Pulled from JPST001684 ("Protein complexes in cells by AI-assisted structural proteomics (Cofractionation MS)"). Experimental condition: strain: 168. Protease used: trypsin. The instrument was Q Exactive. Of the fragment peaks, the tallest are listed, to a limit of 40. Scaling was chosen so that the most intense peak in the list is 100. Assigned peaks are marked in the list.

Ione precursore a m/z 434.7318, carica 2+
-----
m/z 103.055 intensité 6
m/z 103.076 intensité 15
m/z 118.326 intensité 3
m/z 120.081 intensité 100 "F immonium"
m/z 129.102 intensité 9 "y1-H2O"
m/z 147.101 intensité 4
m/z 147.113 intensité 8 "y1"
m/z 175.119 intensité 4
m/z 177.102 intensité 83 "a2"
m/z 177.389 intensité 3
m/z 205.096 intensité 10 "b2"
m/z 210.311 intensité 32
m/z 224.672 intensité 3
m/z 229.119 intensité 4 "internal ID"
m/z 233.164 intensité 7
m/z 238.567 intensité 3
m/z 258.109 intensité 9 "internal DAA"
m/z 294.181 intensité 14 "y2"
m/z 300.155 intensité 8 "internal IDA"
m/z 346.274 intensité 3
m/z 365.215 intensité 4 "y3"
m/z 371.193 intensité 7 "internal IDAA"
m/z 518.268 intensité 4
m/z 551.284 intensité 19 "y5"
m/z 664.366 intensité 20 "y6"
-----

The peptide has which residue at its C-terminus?
K = lysine.

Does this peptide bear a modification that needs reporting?
No, nothing to report.

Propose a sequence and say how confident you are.
1) GFIDAAFK [almost certain, 99%]